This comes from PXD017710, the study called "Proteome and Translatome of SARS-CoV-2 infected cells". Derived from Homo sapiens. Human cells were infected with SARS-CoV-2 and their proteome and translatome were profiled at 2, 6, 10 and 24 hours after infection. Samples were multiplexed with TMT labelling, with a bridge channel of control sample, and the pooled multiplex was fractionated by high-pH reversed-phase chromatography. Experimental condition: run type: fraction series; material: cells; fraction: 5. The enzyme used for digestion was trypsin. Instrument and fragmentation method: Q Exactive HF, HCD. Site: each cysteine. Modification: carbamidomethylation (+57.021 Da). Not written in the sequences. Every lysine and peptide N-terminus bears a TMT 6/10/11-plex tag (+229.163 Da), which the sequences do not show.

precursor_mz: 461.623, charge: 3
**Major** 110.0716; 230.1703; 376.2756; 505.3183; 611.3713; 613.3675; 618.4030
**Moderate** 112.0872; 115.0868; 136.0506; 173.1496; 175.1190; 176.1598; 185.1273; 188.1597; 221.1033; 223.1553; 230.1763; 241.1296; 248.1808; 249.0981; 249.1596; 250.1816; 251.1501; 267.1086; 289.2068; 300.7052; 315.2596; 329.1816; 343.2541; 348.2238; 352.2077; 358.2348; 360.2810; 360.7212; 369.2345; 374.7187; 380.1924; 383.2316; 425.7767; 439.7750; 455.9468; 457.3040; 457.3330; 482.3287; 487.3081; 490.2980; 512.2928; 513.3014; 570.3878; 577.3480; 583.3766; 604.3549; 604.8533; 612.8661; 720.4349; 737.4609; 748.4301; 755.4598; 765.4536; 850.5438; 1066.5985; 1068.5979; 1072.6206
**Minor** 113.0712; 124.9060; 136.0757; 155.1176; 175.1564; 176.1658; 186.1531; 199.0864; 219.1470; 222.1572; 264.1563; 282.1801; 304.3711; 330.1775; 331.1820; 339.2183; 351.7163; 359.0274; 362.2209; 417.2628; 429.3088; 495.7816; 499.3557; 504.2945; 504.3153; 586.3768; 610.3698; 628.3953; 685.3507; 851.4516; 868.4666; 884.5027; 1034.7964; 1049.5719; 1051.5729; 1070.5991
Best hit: IREHLEK [high]
Chemical formula: C56[13C]8H109N15[15N]2O16
Monoisotopic mass: 1381.8447 Da
Share of listed intensity explained: 54%
Backbone bonds with an ion: 6 of 6
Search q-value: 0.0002
Stretches of unproven order: none
Peak labels: imm H at 110.0716; imm R-NH3 at 112.0872; int(HL-CO) at 223.1553; intact tag at 230.1703; int(EH-H2O) at 249.0981; b2++ at 250.1816; int(HL) at 251.1501; int(EH) at 267.1086; a1 at 315.2596; b1 at 343.2541; b4-NH3++ at 374.7187; y1 at 376.2756; int(EHL) at 380.1924; b4++ at 383.2316; b5++ at 439.7750; precursor-NH3+++ at 455.9468; b2-NH3 at 482.3287; y2-H2O at 487.3081; b6-NH3++ at 495.7816; b2 at 499.3557; b6++ at 504.2945; y2 at 505.3183; y6-NH3++ at 512.2928; b3-NH3 at 611.3713; y3 at 618.4030; b3 at 628.3953; a4 at 737.4609; b4-NH3 at 748.4301; y4 at 755.4598; b4 at 765.4536; y5 at 884.5027